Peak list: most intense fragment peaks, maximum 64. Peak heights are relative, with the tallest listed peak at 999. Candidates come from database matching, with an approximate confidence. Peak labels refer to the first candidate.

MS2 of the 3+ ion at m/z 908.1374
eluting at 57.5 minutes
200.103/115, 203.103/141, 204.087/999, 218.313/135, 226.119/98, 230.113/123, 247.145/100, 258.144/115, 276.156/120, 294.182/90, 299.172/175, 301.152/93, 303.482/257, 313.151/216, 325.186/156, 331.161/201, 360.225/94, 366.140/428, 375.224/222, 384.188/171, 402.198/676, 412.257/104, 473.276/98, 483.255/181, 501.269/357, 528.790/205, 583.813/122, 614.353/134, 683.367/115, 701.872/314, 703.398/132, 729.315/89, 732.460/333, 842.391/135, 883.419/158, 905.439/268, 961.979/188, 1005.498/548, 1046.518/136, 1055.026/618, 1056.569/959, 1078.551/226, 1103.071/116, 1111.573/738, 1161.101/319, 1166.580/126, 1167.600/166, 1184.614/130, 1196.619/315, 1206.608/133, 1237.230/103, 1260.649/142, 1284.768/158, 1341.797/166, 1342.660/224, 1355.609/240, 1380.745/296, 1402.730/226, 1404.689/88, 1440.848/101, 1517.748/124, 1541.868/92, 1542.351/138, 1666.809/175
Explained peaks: y2 +EK at 276.156; y3 +V at 375.224; y7 at 703.398; y10 +PQQ at 1056.569; y10^2+ at 528.790; y11 +Q at 1184.614; y13 +PV at 1380.745; y14 +D(+21.98) at 1517.748; y16^2+ +YE at 905.439; y17^2+ +I at 961.979; y18^2+ +S at 1005.498; y19^2+ +V at 1055.026; y20^2+ +I at 1111.573; y21^2+ +V at 1161.101; y22^2+ +A at 1196.619; y23^2+ +Q at 1260.649; b2 +TT at 203.103; b3 +Q at 331.161; b4 +A at 402.198; b5 +V at 501.269; b6 +I at 614.353; b12 at 1342.660; b15 +PVQ at 1666.809; y2-H2O at 258.144; y11-NH3 at 1167.600; y11-H2O^2+ at 583.813; y19-NH3^2+ at 1046.518; y20-NH3^2+ at 1103.071; b3-H2O at 313.151; b4-H2O at 384.188; b5-H2O at 483.255; a5 at 473.276; QA internal at 200.103; QP internal at 226.119; TQ internal at 230.113; QAV internal at 299.172; TQA internal at 301.152; PVQ internal at 325.186; QAVI internal at 412.257
Peptide call: TTQAVIVSIYEDPVQPQQAASVVEK with a sodium ion in place of a proton (+21.982 Da) (unlocalised) - 0.90
Organism: Drosophila melanogaster
Observed mass: 2721.390 Da

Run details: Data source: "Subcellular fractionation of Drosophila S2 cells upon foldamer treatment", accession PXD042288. The sample originates from Drosophila melanogaster. Sample conditions: material: cultured cells; medium: Schneider's Drosophila medium; time: 48 h. The sample was digested using trypsin. The instrument was Q Exactive HF, and the fragmentation method was HCD.